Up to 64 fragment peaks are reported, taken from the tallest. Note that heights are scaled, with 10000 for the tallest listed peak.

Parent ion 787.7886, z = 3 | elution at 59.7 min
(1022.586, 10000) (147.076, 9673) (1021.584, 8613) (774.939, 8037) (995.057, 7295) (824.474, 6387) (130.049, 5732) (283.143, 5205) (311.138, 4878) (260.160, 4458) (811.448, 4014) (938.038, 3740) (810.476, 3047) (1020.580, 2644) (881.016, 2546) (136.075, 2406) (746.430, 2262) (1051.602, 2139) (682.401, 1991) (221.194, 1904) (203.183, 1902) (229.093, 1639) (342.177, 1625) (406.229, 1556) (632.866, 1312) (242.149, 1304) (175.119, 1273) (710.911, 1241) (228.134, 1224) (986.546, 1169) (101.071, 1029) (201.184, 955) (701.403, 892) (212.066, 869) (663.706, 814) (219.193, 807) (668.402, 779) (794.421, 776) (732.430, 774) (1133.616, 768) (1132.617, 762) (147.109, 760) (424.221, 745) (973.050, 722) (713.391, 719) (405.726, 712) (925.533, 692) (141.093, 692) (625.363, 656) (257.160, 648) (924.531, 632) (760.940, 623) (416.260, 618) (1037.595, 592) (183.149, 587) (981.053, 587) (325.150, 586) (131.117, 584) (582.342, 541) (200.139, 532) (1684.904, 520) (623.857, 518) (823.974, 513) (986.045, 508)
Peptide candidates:
  FAIREGGK[+304.2054]TVGAGVINNIIQ (99%)
Modified residues: an iTRAQ 8-plex tag on K8; Molecular formula: C98[13C]7H177N30[15N]O30; Matched intensity: 50%; Cleavages seen: 12 of 19; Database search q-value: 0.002; Stretches of unproven order: F1-K8
Marked peaks: 147.076 y1, 774.939 b13++, 995.057 b17++, 824.474 b14++, 130.049 y1-NH3, 260.160 y2, 938.038 b16++, 881.016 b15++, 746.430 b12++, 1051.602 b18++, 682.401 b10++, 229.093 int NN, 342.177 int INN, 632.866 b9++, 242.149 y2-H2O, 710.911 b11++, 228.134 int IN, 986.546 b17-NH3++, 101.071 immonium Q, 582.342 b8++, 200.139 int IN-CO, 623.857 b9-H2O++, 986.045 b17-H2O++

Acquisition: The sample under study is from Triticum aestivum. Protease used: trypsin. Spectra were acquired on Q Exactive HF.